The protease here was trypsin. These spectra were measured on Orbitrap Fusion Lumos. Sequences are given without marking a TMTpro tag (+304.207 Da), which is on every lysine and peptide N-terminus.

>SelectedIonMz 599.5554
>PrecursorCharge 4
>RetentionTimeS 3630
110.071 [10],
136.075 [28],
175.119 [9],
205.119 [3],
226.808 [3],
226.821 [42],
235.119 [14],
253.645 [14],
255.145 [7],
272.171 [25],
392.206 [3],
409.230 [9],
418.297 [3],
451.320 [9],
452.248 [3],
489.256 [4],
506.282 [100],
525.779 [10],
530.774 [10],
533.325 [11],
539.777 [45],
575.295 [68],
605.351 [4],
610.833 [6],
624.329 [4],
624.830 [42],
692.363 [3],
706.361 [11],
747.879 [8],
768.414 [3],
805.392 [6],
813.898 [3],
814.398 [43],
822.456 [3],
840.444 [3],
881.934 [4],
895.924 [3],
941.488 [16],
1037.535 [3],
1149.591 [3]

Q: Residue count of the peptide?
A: The peptide has 18 residues.

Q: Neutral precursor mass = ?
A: With 1.00728 as the proton mass, (m/z − 1.00728) × 4 = 2394.192 Da.

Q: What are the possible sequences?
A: IDYSGTHAVYTDYVPHPR - 0.99

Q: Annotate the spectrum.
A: 110.071 = imm(H); 136.075 = imm(Y); 175.119 = y1; 205.119 = y3 2+; 235.119 = int(PH); 253.645 = y4 2+; 255.145 = y2-NH3; 272.171 = y2; 392.206 = y3-NH3; 409.230 = y3; 418.297 = b1; 489.256 = y4-NH3; 506.282 = y4; 530.774 = b7-H2O 2+; 533.325 = b2; 539.777 = b7 2+; 575.295 = b8 2+; 605.351 = y5; 624.830 = b9 2+; 706.361 = b10 2+; 747.879 = b11-H2O 2+; 768.414 = y6; 805.392 = b12-H2O 2+; 814.398 = b12 2+; 840.444 = b5; 895.924 = b13 2+; 941.488 = b6; 1149.591 = b8

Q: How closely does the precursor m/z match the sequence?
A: The m/z should be 599.5555 in theory, so the error is -0.2 ppm.

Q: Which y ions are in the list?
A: y1, y2, y3, y4, y5 and y6.

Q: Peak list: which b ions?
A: b1, b2, b5, b6, b7, b8, b9, b10, b12 and b13.

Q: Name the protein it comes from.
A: Uncharacterized protein (Bd1448, Q6MN17), residues 346 to 363.